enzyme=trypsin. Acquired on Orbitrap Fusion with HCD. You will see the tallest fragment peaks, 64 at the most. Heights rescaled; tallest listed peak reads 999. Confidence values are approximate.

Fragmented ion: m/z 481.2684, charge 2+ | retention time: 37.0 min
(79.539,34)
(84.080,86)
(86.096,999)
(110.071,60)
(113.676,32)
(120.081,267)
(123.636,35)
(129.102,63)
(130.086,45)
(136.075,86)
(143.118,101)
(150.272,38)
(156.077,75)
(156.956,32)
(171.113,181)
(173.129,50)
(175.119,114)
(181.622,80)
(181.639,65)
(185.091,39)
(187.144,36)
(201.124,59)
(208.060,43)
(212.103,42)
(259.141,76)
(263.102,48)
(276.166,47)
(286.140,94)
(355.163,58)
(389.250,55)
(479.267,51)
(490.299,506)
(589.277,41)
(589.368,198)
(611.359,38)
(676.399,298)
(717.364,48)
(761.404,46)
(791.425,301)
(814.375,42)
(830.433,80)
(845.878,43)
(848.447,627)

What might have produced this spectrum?
LGDSVTITR - 0.99

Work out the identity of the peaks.
imm L/I at 86.096, y8 at 848.447, y4 at 490.299, y7 at 791.425, y6 at 676.399, y5 at 589.368, b2 at 171.113, y1 at 175.119, a2 at 143.118, b3 at 286.140, y8-H2O at 830.433, y2-NH3 at 259.141, internal-VT at 201.124, b4-H2O at 355.163, y3 at 389.250, internal-VT-CO at 173.129, y2 at 276.166

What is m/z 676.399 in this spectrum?
The peak at m/z 676.399 belongs to y6, i.e. the last 6 residues (SVTITR), charge 1+.

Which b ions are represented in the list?
b2 and b3.